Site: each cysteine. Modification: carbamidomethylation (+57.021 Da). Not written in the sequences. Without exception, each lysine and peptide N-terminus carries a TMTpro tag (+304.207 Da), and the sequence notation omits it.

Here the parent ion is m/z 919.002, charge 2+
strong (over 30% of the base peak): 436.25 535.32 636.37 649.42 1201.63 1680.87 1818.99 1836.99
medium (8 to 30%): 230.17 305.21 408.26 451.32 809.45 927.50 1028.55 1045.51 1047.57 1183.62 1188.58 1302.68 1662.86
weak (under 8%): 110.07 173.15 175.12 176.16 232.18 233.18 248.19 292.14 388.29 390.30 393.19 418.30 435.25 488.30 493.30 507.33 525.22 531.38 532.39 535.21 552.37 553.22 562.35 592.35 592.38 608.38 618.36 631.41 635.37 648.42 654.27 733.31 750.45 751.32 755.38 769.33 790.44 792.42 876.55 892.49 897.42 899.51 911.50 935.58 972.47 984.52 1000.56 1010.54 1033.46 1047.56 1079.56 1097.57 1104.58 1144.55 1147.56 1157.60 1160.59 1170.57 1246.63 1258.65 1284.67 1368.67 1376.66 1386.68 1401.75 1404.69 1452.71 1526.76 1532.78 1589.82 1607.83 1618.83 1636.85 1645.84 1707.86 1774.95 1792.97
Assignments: y1 (451.32), y2 (552.37), y3 (649.42), y4 (809.45), y6 (1047.56), y7 (1104.58), y8 (1201.63), y9 (1302.68), y10 (1401.75), b1 (436.25), b2 (535.32), b3 (636.37), b5 (790.44), b6 (927.50), b7 (1028.55), b8 (1188.58), b10 (1386.68), y3-H2O (631.41), y4-NH3 (792.42), y5-H2O (892.49), y8-H2O (1183.62), y9-H2O (1284.67), b3-H2O (618.36), b7-H2O (1010.54), b8-H2O (1170.57), b10-H2O (1368.67), a1 (408.26), a2 (507.33), a3 (608.38), a6 (899.51), a7 (1000.56), a8 (1160.59), prec (1836.99), int(PGH) (292.14), int(TPGH) (393.19), int(PGHTC) (553.22), immonium H (110.07), intact tag (305.21)
Suggested sequence: MVTPGHTCPTK (prob. 0.99)
Chemical formula: C67[13C]14H135N17[15N]4O22S2 | Explained intensity: 64% | Cleavages seen: 10 of 10 | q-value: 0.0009 | Protein's organism: Python bivittatus | Termini: one end was not made by the enzyme | Residues whose order the peaks leave open: none

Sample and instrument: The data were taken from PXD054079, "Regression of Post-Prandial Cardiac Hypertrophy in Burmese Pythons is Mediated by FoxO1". This sample is of Python bivittatus origin. Sample details: material: heart ventricle tissue; mixed: pooled feeding timepoints (TMT multiplex). Protein cleavage by trypsin. Which instrument? Q Exactive HF-X. The software merged each recognised isotope cluster into one peak at charge 1.